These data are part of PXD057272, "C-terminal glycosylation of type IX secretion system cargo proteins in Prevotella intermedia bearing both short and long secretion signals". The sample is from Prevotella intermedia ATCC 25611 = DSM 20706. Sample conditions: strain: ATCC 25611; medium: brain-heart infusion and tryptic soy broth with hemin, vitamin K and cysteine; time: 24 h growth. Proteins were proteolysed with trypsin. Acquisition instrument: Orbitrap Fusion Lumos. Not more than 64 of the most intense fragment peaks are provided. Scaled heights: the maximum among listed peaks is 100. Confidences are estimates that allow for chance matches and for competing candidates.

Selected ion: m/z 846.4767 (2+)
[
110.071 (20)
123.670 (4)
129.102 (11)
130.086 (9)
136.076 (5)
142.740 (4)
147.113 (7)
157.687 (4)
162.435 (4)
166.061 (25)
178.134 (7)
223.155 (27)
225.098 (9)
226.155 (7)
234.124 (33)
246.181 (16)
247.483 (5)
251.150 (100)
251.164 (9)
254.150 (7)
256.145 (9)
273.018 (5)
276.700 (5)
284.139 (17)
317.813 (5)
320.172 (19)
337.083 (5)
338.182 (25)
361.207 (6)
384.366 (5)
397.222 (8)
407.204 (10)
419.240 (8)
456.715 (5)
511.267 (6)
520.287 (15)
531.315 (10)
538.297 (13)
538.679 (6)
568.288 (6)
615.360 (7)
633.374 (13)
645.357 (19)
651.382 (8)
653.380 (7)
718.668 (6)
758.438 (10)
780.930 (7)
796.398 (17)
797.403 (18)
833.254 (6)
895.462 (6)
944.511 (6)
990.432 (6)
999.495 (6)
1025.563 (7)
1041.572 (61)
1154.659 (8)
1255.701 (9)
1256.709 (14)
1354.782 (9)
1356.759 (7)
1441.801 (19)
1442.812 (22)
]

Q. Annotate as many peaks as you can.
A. {"immonium H": 110.071, "y1-H2O": 129.102, "y1-NH3": 130.086, "y1": 147.113, "a2": 223.155, "internal HS": 225.098, "y2": 246.181, "b2": 251.150, "internal PW-CO": 256.145, "internal PW": 284.139, "b3-H2O": 320.172, "b3": 338.182, "y3": 361.207, "internal LPW": 397.222, "b4-H2O": 419.240, "internal PWLN": 511.267, "b5-H2O": 520.287, "y5": 531.315, "b5": 538.297, "internal PWLNG": 568.288, "b6-H2O": 633.374, "y6": 645.357, "b6": 651.382, "y7": 758.438, "y14-H2O^2+": 780.930, "y8": 944.511, "y9": 1041.572, "y10": 1154.659, "y11": 1255.701, "y12": 1354.782, "y13": 1441.801, "y13 isotope": 1442.812}

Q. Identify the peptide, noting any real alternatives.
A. LHSVTLPWLNGIDVK - 0.99

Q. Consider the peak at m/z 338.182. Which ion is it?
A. m/z 338.182 is b3: the first 3 residues (LHS), charge 1+.